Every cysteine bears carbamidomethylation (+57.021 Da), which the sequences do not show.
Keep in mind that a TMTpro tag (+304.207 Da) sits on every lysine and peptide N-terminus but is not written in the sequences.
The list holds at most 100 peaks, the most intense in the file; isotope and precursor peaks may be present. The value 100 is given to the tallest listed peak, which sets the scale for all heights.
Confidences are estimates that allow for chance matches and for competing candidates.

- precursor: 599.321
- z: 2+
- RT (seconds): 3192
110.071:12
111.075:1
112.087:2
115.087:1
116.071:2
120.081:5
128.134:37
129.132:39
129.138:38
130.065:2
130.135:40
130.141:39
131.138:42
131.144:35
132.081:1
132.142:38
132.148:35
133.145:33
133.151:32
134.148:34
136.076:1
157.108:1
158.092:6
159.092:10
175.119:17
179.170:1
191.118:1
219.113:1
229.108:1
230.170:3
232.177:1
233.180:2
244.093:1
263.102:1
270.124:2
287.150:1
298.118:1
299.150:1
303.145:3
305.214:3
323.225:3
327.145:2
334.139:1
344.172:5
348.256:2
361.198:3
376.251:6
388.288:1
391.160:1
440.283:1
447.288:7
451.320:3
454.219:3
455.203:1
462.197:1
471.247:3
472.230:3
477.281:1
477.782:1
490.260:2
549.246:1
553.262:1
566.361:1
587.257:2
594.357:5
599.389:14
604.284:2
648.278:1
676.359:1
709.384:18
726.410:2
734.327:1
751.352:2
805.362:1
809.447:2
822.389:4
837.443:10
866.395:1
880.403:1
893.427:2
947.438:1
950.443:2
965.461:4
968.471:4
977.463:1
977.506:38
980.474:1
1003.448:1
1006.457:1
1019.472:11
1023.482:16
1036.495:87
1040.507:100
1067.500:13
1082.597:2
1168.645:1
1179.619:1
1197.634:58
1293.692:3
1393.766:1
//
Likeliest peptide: AAFDQWR [99%]
PTMs: only the fixed ones
Calculated monoisotopic mass: 1196.6263 Da
Intensity explained: 63%
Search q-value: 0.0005
Source protein: Dihydropyrimidinase-related protein 2 (Dpysl2, P47942)
Taxon: Rattus norvegicus
Termini: one end was not made by the enzyme
Order not fixed by the main ion series: none
Fragment matches: 112.087 is imm(R-NH3), 120.081 is imm(F), 128.134 is tag reporter, 129.132 is tag reporter, 129.138 is tag reporter, 130.135 is tag reporter, 130.141 is tag reporter, 131.138 is tag reporter, 131.144 is tag reporter, 132.142 is tag reporter, 132.148 is tag reporter, 133.145 is tag reporter, 133.151 is tag reporter, 134.148 is tag reporter, 157.108 is y_1-H2O, 158.092 is y_1-NH3, 159.092 is imm(W), 175.119 is y_1, 305.214 is whole tag, 334.139 is int(AFD), 344.172 is y_2-NH3, 348.256 is a_1, 361.198 is y_2, 376.251 is b_1, 391.160 is int(FDQ), 447.288 is b_2, 462.197 is int(AFDQ), 471.247 is y_3-H2O, 472.230 is y_3-NH3, 566.361 is a_3, 587.257 is y_4-NH3, 594.357 is b_3, 604.284 is y_4, 709.384 is b_4, 734.327 is y_5-NH3, 751.352 is y_5, 805.362 is y_6-NH3, 809.447 is a_5, 822.389 is y_6, 837.443 is b_5, 1197.634 is parent

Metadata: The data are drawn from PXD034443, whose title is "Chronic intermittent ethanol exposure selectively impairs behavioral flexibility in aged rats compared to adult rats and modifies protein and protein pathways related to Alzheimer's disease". Sampled organism(s): Rattus norvegicus. Recorded for this sample: material: hippocampus; time: aged (70 weeks old at start); tmt mix: ethanol gavage and water gavage rats; fraction: 4. Cleavage enzyme: trypsin. MS used: Q Exactive HF.